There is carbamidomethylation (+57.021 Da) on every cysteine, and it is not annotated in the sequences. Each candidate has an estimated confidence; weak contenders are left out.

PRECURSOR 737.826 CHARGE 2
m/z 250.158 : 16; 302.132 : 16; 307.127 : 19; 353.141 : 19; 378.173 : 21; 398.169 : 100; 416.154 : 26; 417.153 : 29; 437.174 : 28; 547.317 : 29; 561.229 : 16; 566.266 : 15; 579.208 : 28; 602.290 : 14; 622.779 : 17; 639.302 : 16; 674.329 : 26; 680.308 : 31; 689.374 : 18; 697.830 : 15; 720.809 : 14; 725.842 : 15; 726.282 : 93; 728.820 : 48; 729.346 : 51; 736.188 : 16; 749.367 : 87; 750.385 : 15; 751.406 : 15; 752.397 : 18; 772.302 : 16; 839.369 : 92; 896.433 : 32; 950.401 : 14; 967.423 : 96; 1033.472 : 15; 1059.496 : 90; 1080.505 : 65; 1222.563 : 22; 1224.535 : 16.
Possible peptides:
* DHYYFSDLTTGR: 99%
Monoisotopic mass: 1473.6525 Da
Intensity explained: 45%
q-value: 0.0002
Termini: one end was not made by the enzyme
Residues whose order the peaks leave open: S6-D7, L8-R12
Ion assignments: 398.17 = internal YFS, 726.28 = b(5), 1059.50 = y(9), 749.37 = y(7), 728.82 = precursor-H2O++, 896.43 = y(8), 680.31 = y(11)++, 547.32 = y(5), 579.21 = b(4), 416.15 = b(3), 1222.56 = y(10), 561.23 = internal YYFS

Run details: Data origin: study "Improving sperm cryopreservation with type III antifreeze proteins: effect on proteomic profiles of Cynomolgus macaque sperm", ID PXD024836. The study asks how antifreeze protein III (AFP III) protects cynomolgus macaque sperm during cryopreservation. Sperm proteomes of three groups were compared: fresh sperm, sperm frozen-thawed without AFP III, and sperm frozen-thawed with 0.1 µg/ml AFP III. Sample conditions: organism: Macaca fascicularis; material: sperm. Cleaved with trypsin. Instrument for these spectra: timsTOF Pro.